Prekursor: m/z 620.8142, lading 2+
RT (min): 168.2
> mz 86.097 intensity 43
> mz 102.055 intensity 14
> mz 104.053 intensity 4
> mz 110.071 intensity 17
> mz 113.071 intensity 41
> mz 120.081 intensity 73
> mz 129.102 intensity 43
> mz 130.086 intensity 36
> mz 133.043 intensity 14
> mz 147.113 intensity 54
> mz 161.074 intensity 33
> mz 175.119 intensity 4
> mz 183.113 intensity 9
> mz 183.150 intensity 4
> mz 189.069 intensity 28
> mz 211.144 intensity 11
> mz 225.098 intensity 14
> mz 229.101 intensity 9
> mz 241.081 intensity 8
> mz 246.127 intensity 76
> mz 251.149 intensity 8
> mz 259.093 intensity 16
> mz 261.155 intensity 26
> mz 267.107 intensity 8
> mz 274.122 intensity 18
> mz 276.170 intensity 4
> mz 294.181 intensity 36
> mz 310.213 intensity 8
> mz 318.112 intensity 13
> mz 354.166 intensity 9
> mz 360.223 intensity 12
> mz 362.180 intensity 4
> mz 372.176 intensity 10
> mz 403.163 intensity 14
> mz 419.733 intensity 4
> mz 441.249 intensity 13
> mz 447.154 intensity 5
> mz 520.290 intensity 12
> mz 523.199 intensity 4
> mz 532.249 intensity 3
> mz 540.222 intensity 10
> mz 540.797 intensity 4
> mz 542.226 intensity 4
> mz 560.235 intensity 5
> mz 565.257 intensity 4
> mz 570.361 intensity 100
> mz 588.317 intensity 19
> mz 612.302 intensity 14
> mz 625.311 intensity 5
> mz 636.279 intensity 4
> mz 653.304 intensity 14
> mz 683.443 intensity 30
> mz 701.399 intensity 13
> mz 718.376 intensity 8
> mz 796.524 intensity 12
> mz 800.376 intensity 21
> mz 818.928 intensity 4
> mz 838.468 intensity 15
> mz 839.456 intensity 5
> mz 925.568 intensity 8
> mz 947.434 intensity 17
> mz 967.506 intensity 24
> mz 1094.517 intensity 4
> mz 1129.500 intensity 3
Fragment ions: 147.113 (y1 +K) | 294.181 (y2 +F) | 441.249 (y3 +F) | 588.317 (y4 +F) | 701.399 (y5 +L) | 838.468 (y6 +H) | 419.733 (y6++) | 967.506 (y7 +E) | 540.797 (y8++ +L) | 274.122 (b2 +C(+57.02)L) | 403.163 (b3 +E) | 540.222 (b4 +H) | 653.304 (b5 +L) | 800.376 (b6 +F) | 947.434 (b7 +F) | 1094.517 (b8 +F) | 129.102 (y1-H2O) | 130.086 (y1-NH3) | 276.170 (y2-H2O) | 133.043 (a1) | 246.127 (a2) | 625.311 (a5) | 612.302 (prec-NH3++) | 251.149 (internal HL) | 267.107 (internal EH) | 86.097 (L/I immonium) | 102.055 (E immonium) | 110.071 (H immonium) | 120.081 (F immonium)
Shortlist:
* C(+57.02)LEHLFFFK - 99%
Formula: C61H85N13O13S
Error: +2.3 ppm
Matched intensity: 57%
Neutral mass: 1239.614 Da

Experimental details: The sample material stems from Homo sapiens. Sample conditions: material: peripheral blood mononuclear cell nuclear extract; treatment: none (nuclear proteome); extract: nuclear extract, FASP digest; method: label-free, SAX fractionation; fraction: SAX pH 5. Proteins were proteolysed with trypsin. Peptide fragmentation: HCD.